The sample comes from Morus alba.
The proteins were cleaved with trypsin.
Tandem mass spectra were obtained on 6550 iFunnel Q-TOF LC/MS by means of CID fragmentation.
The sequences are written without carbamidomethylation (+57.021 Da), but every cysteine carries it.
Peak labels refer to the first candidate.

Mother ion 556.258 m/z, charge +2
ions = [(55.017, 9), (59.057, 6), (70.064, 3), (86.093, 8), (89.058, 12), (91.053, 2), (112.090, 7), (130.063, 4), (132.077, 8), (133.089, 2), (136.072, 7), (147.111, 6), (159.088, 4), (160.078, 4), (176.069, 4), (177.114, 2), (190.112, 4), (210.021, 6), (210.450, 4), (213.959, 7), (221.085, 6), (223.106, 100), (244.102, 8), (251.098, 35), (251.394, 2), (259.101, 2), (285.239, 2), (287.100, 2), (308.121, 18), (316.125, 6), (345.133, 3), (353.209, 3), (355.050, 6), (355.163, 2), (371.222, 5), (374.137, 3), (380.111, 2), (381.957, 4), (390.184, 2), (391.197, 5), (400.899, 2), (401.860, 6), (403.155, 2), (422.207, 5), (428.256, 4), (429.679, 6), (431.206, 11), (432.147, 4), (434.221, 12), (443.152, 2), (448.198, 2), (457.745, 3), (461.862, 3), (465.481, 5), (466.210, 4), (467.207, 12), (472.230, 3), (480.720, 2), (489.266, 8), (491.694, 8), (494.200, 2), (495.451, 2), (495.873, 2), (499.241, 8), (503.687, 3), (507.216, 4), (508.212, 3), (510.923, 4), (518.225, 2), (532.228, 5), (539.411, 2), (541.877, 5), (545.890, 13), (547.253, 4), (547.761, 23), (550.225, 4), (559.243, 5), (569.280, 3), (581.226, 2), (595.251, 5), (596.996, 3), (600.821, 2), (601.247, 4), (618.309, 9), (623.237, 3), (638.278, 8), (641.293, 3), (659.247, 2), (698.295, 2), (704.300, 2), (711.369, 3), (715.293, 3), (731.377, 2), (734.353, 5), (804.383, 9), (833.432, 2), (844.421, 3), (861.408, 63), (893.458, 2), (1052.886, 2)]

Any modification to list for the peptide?
No, there is none to report.

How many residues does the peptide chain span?
9 amino acid residues.

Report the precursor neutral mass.
First m/z − 1.00728, then × 2: 1110.501 Da.

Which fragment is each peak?
136.072 -> Imm-Y, 147.111 -> y1, 159.088 -> Imm-W, 223.106 -> a2, 251.098 -> b2, 308.121 -> b3, 316.125 -> int. WE, 422.207 -> y7-H2O++, 431.206 -> y7++, 472.230 -> y4-NH3, 489.266 -> y4, 494.200 -> b4, 547.253 -> prec-H2O++, 595.251 -> a5, 618.309 -> y5, 623.237 -> b5, 704.300 -> b6-H2O, 804.383 -> y6, 861.408 -> y7

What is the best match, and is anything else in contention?
- SYGWEVNEK, probability 0.98

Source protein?
Glutathione reductase (L484_010076, W9REK3, Morus notabilis), residues 96 to 104 (other genes whose proteins hold it: 1).

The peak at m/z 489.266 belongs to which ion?
At m/z 489.266: y4, corresponding to the last 4 residues (VNEK), charge 1+.